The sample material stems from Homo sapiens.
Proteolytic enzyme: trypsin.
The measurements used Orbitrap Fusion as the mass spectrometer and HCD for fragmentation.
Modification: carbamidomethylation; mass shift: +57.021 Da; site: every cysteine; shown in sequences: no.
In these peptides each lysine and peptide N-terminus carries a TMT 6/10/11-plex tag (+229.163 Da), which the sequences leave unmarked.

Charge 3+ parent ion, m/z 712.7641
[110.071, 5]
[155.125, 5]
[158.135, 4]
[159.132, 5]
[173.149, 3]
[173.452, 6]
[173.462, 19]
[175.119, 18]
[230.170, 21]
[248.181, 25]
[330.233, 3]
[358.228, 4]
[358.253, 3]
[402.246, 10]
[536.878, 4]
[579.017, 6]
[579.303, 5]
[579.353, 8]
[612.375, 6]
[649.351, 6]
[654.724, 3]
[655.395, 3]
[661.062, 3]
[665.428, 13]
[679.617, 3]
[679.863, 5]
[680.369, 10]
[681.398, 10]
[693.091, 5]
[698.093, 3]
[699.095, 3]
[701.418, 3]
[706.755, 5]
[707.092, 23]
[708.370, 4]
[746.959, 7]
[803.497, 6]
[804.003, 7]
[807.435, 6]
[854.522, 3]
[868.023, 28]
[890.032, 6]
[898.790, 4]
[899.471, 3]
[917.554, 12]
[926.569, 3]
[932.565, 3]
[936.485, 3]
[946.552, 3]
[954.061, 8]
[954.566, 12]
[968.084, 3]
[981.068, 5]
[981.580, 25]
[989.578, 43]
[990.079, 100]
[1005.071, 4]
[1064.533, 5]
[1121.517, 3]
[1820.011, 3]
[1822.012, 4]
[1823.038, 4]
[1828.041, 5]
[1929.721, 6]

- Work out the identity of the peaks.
  175.119 (y1), 402.246 (y3), 807.435 (y6), 936.485 (y7), 1064.533 (y8), 890.032 (y10++), 358.228 (b1), 358.253 (b2++), 536.878 (b3++), 665.428 (b5++), 746.959 (b6++), 803.497 (b7++), 868.023 (b8++), 917.554 (b9++), 981.580 (b10++), 330.233 (a1), 706.755 (parent-H2O+++), 707.092 (parent-NH3+++), 230.170 (whole tag), 804.003 (b7++ M+1)

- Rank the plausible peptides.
  QKKQEYLEVQR
Match confidence: 0.99

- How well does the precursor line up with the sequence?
  The expected m/z is 712.7630, making the error +1.6 ppm.

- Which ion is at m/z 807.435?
  m/z 807.435: y6, the last 6 residues (YLEVQR), charge 1+.